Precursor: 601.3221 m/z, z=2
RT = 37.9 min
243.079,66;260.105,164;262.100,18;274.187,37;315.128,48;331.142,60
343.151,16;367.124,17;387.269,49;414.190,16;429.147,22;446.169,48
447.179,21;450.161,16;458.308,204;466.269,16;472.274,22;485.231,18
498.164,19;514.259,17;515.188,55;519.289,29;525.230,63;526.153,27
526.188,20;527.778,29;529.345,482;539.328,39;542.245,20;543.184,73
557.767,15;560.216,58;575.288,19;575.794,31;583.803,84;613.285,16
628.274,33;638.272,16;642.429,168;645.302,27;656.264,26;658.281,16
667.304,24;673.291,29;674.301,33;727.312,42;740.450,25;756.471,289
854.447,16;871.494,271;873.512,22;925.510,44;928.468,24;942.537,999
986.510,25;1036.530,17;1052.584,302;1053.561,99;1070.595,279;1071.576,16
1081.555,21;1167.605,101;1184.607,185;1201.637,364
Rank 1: MQADNLAALVR
Confidence: almost certain, 99%
Runners-up: none found
Modified residues: none
Chemical formula: C50H88N16O16S
Theoretical neutral mass: 1200.6285 Da
Precursor error: +1.0 ppm
Matched intensity: 78%
Bond coverage: 9 of 10
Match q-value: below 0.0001
Protein: Two-component response regulator FixJ (fixJ, A0A0H3C6K9)
Assigned peaks:
243.079,66 [b2-NH3];260.105,164 [b2];262.100,18 [unknown];274.187,37 [y2];315.128,48 [internal-QAD];331.142,60 [b3]
343.151,16 [unknown];367.124,17 [unknown];387.269,49 [y3];414.190,16 [unknown];429.147,22 [b4-NH3];446.169,48 [b4]
447.179,21 [unknown];450.161,16 [unknown];458.308,204 [y4];466.269,16 [unknown];472.274,22 [unknown];485.231,18 [unknown]
498.164,19 [unknown];514.259,17 [unknown];515.188,55 [unknown];519.289,29 [unknown];525.230,63 [unknown];526.153,27 [unknown]
526.188,20 [unknown];527.778,29 [unknown];529.345,482 [y5];539.328,39 [unknown];542.245,20 [unknown];543.184,73 [b5-NH3]
557.767,15 [unknown];560.216,58 [b5];575.288,19 [unknown];575.794,31 [unknown];583.803,84 [unknown];613.285,16 [unknown]
628.274,33 [unknown];638.272,16 [unknown];642.429,168 [y6];645.302,27 [a6];656.264,26 [b6-NH3];658.281,16 [unknown]
667.304,24 [unknown];673.291,29 [b6];674.301,33 [unknown];727.312,42 [b7-NH3];740.450,25 [unknown];756.471,289 [y7]
854.447,16 [unknown];871.494,271 [y8];873.512,22 [unknown];925.510,44 [y9-NH3];928.468,24 [unknown];942.537,999 [y9]
986.510,25 [unknown];1036.530,17 [unknown];1052.584,302 [y10-H2O];1053.561,99 [y10-NH3];1070.595,279 [y10];1071.576,16 [unknown]
1081.555,21 [unknown];1167.605,101 [unknown];1184.607,185 [unknown];1201.637,364 [p]

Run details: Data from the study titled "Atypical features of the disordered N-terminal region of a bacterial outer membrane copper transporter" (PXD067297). Taxonomy: Caulobacter vibrioides NA1000. The proteins underwent trypsin digestion. Measurements were performed with timsTOF Pro as the instrument.